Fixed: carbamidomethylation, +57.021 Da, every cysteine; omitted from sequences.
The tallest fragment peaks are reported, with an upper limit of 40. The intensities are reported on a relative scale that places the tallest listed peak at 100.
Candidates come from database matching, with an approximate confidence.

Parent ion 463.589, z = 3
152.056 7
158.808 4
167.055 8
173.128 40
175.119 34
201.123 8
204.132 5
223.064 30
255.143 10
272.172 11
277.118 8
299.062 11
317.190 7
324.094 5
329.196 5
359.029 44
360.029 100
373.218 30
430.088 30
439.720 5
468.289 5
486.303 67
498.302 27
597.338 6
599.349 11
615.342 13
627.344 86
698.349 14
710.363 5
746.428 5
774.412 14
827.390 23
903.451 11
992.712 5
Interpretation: RVLEEFELTPR - confident, 99%
Modified residues: none
Matched intensity: 48%
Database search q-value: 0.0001
Source protein: Piwi domain-containing protein (csr-1, H2KZD5)
Organism: Caenorhabditis elegans
Precursor neutral mass: 1387.745 Da
Stretches of unproven order: R1-E4
Peak assignments:
152.056 7 ?
158.808 4 ?
167.055 8 ?
173.128 40 ?
175.119 34 y1
201.123 8 ?
204.132 5 ?
223.064 30 ?
255.143 10 y2-NH3
272.172 11 y2
277.118 8 EF internal
299.062 11 ?
317.190 7 ?
324.094 5 ?
329.196 5 ?
359.029 44 ?
360.029 100 ?
373.218 30 y3
430.088 30 ?
439.720 5 ?
468.289 5 y4-H2O
486.303 67 y4
498.302 27 b4
597.338 6 y5-H2O
599.349 11 a5
615.342 13 y5
627.344 86 b5
698.349 14 ?
710.363 5 ?
746.428 5 ?
774.412 14 b6
827.390 23 ?
903.451 11 b7
992.712 5 ?

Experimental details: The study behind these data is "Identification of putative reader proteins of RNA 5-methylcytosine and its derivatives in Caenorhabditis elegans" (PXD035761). The sample under study is from Caenorhabditis elegans. Conditions of this sample: material: whole worm lysate, RNA bait pulldown; time: gravid adult; medium: NGM plates with E. coli HB101. Protease for the digest: trypsin. Source instrument: Q Exactive. Processing: isotope clusters collapsed and converted to charge 1; other peaks left as measured.